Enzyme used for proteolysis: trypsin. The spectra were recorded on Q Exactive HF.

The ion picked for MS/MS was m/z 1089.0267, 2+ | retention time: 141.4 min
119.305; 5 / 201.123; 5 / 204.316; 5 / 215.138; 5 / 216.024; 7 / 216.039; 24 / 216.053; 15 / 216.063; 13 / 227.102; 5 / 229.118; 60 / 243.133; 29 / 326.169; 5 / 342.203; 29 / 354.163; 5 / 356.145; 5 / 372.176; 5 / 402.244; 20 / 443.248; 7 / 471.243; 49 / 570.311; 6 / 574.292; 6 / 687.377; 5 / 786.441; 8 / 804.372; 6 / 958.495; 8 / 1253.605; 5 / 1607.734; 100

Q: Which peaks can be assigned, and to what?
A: 1607.73 is y14+, 229.12 is b2+, 471.24 is b4+, 243.13 is internal EI, 342.20 is b3+, 402.24 is y3+, 958.50 is y9+, 786.44 is y7+, 443.25 is a4+, 570.31 is b5+, 804.37 is y14++, 574.29 is y5+, 687.38 is y6+, 227.10 is internal PE, 356.15 is internal PEE, 354.16 is internal EIE-H2O, 201.12 is a2+, 372.18 is internal EIE, 215.14 is internal EI-CO, 326.17 is internal EVP

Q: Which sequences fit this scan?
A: VEIEVPEEYMGDVIGDINR (prob. 99%)

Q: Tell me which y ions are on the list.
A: y3, y5, y6, y7, y9 and y14.